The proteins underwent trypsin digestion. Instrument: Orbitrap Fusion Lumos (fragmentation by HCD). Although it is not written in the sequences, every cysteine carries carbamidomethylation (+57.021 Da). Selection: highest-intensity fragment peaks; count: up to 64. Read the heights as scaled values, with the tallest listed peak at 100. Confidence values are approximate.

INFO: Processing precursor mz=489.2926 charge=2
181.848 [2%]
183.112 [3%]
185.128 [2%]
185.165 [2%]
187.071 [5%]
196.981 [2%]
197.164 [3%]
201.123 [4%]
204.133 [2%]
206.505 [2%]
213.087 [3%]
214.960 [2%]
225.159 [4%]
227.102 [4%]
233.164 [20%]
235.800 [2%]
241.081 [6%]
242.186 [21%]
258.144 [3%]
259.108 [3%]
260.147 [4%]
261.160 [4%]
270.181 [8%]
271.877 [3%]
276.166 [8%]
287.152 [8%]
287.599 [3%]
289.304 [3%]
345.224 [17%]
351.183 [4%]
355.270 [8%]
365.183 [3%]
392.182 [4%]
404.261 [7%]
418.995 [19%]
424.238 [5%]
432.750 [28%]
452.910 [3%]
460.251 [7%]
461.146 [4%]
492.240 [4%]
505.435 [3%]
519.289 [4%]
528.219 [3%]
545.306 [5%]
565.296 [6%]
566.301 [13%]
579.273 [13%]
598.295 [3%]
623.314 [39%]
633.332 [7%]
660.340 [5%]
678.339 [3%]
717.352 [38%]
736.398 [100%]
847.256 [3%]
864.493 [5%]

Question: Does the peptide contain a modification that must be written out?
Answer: Nope.

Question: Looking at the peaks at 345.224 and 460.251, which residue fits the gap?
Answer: The gap comes to 115.027. The residue that fits is aspartate (D), residue mass 115.027.

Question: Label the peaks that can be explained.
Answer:
345.224,y3 +LGR
460.251,y4 +D
623.314,y5 +Y
736.398,y6 +I
864.493,y7 +K
432.750,y7^2
242.186,b2 +IK
355.270,b3 +I
424.238,y7-NH3^2
225.159,b2-NH3
392.182,IYD internal

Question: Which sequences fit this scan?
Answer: IKIYDLGR
Confidence: secure
Next best: none

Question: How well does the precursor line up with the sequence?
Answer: Theory gives m/z 489.2926; the error is then +0.1 ppm.

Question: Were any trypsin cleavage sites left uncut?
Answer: 1 left uncut: after K2.

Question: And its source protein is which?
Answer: 60S ribosomal protein L10-like protein (CTHT_0063830, G0SEI1, Chaetomium thermophilum), residues 31 to 38.

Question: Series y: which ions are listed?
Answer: y3, y4, y5, y6 and y7.